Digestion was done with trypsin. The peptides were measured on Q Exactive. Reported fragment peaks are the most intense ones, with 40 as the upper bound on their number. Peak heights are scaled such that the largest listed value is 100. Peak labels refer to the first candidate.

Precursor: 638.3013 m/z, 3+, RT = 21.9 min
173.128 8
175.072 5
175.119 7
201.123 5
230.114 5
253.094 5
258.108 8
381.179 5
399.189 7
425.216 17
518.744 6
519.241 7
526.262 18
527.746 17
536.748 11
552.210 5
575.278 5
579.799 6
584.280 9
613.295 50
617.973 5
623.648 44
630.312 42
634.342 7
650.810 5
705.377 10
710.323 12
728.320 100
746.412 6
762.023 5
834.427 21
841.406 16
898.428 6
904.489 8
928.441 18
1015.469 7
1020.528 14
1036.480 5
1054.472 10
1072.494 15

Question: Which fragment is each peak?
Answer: 175.119 (y1); 425.216 (y3); 526.262 (y4); 613.295 (y5); 728.320 (y6); 841.406 (y7); 928.441 (y8); 1015.469 (y9); 710.323 (y13 2+); 898.428 (b8); 1072.494 (b10); 536.748 (b10 2+); 650.810 (b12 2+); 1054.472 (b10-H2O); 527.746 (b10-H2O 2+); 584.280 (b11-H2O 2+); 173.128 (internal SL-CO); 175.072 (internal SS); 201.123 (internal SL); 253.094 (internal DH)

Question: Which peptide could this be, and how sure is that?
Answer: LKDHESTSSSLDSTSYR - secure

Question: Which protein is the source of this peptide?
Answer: Serine/threonine-protein kinase EDR1 (EDR1, Q9FPR3), residues 632 to 648; the same sequence is also encoded elsewhere (other genes: 4).

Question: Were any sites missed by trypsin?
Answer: The peptide has 1, after K2.

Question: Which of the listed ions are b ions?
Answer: b8, b10 and b12.

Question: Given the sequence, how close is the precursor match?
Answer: Error in ppm: +0.6 (calculated m/z 638.3009).